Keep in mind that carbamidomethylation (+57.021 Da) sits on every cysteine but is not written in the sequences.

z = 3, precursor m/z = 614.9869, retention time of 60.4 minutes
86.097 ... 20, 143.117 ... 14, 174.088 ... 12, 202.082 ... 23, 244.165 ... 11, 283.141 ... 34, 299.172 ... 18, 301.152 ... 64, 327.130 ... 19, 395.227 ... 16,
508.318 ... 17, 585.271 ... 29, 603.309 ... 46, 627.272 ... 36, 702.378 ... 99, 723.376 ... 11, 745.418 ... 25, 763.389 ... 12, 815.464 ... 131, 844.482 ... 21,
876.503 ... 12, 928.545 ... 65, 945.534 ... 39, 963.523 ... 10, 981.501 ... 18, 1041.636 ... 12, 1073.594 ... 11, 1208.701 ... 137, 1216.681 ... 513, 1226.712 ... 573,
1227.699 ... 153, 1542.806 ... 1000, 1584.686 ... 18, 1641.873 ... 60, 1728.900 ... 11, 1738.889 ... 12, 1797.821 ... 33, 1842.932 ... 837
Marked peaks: y8 = 876.503, y9 = 963.523, y11 = 1216.681, y13^2+ = 723.376, y14 = 1542.806, y15 = 1641.873, y16 = 1728.900, b2 = 202.082, b3 = 301.152, b6 = 627.272, y14-NH3^2+ = 763.389, b3-H2O = 283.141, a2 = 174.088, internal-PND = 327.130, L/I immonium = 86.097
Top candidate: NSVPNDPRSPFVTSGLR (probable)
Mods: none
Calculated mass: 1841.9384 Da
Mass error: +0.3 ppm
Intensity explained: 44%
From protein: Serine hydroxymethyltransferase 2 (glyA2, Q3K6J0)
Residues: 346-362
Stretches of unproven order: N5-D6, P7-R8, P10-R17

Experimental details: Origin (species): Pseudomonas fluorescens. Recorded for this sample: material: cells; medium: BHI broth; time: 24 h growth; extract: whole-cell lysate, tryptic digest. Proteins were digested with trypsin. Analysis was carried out on TripleTOF 6600.